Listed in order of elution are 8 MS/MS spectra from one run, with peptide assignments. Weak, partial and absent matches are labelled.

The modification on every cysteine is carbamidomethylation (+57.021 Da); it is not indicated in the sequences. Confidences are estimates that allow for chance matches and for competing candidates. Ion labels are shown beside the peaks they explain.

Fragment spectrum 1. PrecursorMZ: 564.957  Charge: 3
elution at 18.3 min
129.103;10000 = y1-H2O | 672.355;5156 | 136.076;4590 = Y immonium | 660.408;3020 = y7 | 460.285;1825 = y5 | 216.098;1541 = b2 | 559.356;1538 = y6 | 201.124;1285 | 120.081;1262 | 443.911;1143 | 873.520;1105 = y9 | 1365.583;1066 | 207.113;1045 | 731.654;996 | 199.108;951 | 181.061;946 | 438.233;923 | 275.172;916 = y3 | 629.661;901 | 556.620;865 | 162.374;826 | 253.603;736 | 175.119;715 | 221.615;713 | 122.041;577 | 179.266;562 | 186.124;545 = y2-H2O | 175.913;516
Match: SQGGEPTYNVTVGKAGK (prob. 0.90)
Theoretical neutral mass: 1691.8479 Da
Backbone bonds with an ion: 6 of 16
Measured neutral mass: 1691.849 Da
Order not shown by the fragments: S1-Q2, G3-Y8, N9-V10, G13-K14, A15-K17

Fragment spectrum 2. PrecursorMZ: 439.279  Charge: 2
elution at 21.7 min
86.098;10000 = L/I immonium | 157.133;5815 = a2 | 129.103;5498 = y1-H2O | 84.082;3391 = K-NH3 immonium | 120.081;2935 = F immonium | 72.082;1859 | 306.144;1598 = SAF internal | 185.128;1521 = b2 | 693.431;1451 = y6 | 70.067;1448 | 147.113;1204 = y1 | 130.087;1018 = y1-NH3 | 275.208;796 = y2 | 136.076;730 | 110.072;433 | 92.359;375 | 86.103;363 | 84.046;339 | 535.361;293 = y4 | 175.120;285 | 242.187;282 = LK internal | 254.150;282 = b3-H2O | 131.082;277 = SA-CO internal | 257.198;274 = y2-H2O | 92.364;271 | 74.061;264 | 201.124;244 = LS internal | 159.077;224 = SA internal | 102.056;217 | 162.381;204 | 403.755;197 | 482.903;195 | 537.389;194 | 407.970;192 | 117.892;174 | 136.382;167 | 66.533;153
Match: ALSAFLKK (prob. 0.90)
Theoretical neutral mass: 876.5433 Da
Backbone bonds with an ion: 4 of 7
Measured neutral mass: 876.543 Da
Order not shown by the fragments: A1-L2, S3-A4, F5-L6

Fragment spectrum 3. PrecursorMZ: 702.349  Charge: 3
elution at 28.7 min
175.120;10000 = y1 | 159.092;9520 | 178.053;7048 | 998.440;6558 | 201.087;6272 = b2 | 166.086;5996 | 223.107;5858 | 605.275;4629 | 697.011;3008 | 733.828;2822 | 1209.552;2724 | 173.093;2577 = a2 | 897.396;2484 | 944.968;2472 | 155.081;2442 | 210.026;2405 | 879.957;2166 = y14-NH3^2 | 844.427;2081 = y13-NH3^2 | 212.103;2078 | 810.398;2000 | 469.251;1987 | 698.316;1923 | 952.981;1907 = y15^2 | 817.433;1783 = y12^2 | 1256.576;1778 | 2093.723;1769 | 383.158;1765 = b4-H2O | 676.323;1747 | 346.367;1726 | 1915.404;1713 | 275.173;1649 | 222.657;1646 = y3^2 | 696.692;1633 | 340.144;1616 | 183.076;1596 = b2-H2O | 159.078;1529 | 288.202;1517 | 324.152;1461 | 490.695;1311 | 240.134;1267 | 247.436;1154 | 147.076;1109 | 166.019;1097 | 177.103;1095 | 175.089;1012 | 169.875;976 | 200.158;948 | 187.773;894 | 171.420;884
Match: EAEAAMFHRQVFEDLRR (prob. 0.65)
Measured neutral mass: 2104.025 Da

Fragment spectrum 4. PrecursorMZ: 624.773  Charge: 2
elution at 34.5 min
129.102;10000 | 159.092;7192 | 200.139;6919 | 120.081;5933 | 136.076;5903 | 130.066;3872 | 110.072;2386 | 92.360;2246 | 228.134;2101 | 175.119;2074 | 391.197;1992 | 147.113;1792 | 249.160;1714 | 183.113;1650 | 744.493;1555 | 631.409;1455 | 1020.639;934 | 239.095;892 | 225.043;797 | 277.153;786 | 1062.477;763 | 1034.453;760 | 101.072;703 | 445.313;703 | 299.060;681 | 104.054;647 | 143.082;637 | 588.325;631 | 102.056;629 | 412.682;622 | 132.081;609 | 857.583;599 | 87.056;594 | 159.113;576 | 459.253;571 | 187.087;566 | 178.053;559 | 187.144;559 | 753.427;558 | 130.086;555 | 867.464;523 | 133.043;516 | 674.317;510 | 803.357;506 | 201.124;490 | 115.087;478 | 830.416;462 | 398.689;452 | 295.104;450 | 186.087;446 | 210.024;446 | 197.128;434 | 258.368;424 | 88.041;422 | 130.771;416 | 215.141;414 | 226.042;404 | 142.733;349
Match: none found
Measured neutral mass: 1247.531 Da

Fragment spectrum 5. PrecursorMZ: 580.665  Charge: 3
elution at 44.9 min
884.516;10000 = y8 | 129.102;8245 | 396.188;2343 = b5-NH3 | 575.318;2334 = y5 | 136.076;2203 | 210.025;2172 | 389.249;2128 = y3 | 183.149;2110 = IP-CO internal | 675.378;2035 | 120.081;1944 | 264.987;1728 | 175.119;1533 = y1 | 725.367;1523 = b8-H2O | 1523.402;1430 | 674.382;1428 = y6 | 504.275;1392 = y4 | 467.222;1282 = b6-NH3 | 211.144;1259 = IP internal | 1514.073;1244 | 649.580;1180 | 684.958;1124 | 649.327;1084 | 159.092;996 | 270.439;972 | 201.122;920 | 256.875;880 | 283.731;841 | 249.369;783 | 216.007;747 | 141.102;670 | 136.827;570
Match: QGGLGAMKIPLVADTLR (prob. 0.90)
Theoretical neutral mass: 1738.9764 Da
Backbone bonds with an ion: 6 of 16
Measured neutral mass: 1738.973 Da
Order not shown by the fragments: Q1-I9, P10-L11, T15-L16

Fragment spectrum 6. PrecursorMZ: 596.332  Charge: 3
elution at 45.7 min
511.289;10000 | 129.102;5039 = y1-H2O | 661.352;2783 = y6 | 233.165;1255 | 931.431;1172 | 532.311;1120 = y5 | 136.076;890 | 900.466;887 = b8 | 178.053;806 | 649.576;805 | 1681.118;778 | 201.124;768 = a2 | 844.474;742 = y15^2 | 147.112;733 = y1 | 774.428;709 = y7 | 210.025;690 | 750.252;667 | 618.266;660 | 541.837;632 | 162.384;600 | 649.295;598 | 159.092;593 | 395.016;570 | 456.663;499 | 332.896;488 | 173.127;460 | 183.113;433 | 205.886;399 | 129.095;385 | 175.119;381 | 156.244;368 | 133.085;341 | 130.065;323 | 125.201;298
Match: VEKISLDDLIEGSQLK (prob. 0.90)
Theoretical neutral mass: 1785.9724 Da
Backbone bonds with an ion: 6 of 15
Measured neutral mass: 1785.974 Da
Order not shown by the fragments: E2-D8, G12-L15

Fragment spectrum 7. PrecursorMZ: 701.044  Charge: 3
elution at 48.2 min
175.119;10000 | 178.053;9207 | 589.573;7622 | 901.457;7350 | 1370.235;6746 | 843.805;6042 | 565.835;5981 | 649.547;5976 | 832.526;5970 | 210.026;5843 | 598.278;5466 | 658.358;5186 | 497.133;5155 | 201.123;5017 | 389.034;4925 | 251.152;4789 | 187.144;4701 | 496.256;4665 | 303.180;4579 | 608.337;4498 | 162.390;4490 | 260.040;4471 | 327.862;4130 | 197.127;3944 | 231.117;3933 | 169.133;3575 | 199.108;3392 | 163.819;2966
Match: unknown
Measured neutral mass: 2100.110 Da

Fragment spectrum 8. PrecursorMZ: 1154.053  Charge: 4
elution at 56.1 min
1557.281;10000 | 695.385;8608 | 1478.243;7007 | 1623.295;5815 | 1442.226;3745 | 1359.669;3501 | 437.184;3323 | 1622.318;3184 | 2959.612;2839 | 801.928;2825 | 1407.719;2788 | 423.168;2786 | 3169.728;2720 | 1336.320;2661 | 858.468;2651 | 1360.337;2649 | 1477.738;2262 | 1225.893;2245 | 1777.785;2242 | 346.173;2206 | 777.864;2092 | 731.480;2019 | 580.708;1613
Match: no reliable match
Measured neutral mass: 4612.183 Da

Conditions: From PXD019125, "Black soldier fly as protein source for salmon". The material is from Salmo salar. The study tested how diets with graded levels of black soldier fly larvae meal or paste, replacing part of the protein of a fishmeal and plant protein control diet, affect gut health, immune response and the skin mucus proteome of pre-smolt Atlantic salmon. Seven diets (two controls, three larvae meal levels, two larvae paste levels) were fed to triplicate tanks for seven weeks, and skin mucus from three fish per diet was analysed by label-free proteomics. Conditions of this sample: material: skin mucus; time: 7 weeks of feeding. The sample was digested using trypsin. Instrument = Q Exactive; fragmentation = HCD.